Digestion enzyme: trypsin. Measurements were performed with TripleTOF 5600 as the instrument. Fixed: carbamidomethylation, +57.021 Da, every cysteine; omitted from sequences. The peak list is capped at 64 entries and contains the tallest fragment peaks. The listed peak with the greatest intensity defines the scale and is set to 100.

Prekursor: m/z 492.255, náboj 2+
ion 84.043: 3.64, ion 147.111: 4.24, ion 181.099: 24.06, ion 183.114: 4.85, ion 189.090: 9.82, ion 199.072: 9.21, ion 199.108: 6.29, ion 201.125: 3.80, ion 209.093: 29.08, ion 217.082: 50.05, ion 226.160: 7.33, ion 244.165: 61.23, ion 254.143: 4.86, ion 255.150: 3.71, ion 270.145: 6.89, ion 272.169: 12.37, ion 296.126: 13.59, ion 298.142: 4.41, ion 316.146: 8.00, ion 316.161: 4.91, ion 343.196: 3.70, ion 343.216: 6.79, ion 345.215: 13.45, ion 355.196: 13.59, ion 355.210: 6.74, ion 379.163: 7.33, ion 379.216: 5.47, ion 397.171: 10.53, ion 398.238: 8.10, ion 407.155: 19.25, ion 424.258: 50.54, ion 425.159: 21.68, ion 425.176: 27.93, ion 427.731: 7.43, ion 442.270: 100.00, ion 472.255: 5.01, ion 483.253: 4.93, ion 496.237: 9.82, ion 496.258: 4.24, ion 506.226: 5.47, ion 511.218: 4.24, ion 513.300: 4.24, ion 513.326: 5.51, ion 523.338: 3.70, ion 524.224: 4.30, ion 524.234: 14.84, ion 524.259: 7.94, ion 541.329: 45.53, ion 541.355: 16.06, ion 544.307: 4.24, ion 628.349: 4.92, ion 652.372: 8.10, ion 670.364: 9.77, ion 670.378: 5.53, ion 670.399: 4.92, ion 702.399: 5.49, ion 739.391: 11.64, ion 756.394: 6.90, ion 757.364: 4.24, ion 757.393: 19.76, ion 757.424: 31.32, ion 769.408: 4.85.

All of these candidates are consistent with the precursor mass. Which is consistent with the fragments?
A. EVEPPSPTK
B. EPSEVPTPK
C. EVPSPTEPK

B
Per candidate, the matched b and y ions number 3 for A, 9 for B and 3 for C.

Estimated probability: 99%
Peaks accounted for:
mz,ion
442.270,y4
244.165,y2
424.258,y4-H2O
217.082,int(SE)
541.329,y5
757.424,y7
209.093,b2-H2O
425.159,b4-H2O
524.234,b5-H2O
296.126,b3-H2O
345.215,y3
739.391,y7-H2O
199.072,int(SE-H2O)
652.372,y6-H2O
427.731,y8(2+)
199.108,a2
670.378,y6
379.216,y7(2+)
483.253,p-H2O(2+)
147.111,y1
84.043,E-H2O immonium